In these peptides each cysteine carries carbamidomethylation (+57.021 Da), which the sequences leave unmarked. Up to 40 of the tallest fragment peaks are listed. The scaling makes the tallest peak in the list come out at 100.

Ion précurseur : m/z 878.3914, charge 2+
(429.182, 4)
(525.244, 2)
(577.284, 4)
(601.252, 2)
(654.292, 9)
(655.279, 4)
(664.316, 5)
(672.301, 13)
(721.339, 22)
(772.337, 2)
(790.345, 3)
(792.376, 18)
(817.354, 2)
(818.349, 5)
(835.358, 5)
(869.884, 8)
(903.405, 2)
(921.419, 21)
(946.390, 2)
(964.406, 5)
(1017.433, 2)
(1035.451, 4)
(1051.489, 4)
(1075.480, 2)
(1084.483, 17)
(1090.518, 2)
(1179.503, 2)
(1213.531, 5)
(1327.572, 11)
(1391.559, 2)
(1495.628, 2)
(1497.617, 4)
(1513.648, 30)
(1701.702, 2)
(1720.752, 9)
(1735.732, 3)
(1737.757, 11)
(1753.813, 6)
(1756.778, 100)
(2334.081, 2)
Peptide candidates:
- ELWNEYEAGSTEEAK 99%
PTMs: none | Formula: C76H110N18O30 | Calculated mass: 1754.7635 Da | Intensity explained: 55% | Residues whose order the peaks leave open: E1-L2, T11-K15
Fragment annotation:
| m/z | ion |
|---|---|
| 577.284 | y5 |
| 664.316 | y6 +S |
| 721.339 | y7 +G |
| 792.376 | y8 +A |
| 921.419 | y9 +E |
| 1084.483 | y10 +Y |
| 1213.531 | y11 +E |
| 1327.572 | y12 +N |
| 1513.648 | y13 +W |
| 672.301 | b5 |
| 835.358 | b6 +Y |
| 964.406 | b7 +E |
| 1035.451 | b8 +A |
| 1179.503 | b10 +GS |
| 903.405 | y9-18 |
| 1495.628 | y13-18 |
| 525.244 | b4-18 |
| 654.292 | b5-18 |
| 655.279 | b5-17 |
| 817.354 | b6-18 |
| 946.390 | b7-18 |
| 1017.433 | b8-18 |
| 869.884 | prec-17^2 |

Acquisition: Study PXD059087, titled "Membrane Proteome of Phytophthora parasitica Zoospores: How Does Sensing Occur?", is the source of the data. The biological source of the sample is Phytophthora nicotianae. Conditions of this sample: material: zoospore flagella membrane fraction; time: zoospore stage; medium: V8 liquid medium, then 2% water agar for 7 days, zoospores released in water; extract: membrane-enriched (Mem-PER), SDS-PAGE gel band in-gel tryptic digest. The peptides result from digestion with trypsin. MS instrument: timsTOF Pro.